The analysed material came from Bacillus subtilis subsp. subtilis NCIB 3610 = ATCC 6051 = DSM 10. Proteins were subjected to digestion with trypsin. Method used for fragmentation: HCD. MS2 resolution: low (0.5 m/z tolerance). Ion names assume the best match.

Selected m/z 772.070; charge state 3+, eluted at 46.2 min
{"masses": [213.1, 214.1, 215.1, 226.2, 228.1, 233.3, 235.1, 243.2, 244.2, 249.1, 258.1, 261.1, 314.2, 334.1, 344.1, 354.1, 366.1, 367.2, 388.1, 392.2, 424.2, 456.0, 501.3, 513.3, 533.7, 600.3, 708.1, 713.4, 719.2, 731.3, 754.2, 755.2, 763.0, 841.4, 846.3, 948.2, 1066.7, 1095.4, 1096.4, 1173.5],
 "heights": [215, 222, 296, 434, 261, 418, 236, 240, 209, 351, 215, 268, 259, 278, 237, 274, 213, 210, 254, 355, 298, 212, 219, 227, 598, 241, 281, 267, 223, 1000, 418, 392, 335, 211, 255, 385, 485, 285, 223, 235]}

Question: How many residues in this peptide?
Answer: 21 residues in total.

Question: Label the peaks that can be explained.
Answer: 388.1: y4, 501.3: y5 +I, 600.3: y6 +V, 713.4: y7 +I, 841.4: y8 +Q, 1066.7: y10 +PQ, 533.7: y10++, 763.0: y14++, 392.2: b3 +LYD, 719.2: b6 +IDV, 226.2: y2-H2O, 249.1: a2

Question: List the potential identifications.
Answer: LYDIDVANENTPQQIVISGPK
Probability correct: 0.99
Competing matches: none

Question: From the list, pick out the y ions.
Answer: y4, y5, y6, y7, y8, y10 and y14.

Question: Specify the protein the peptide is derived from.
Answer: Polyketide biosynthesis protein PksE (pksE, O34787), residues 144 to 164.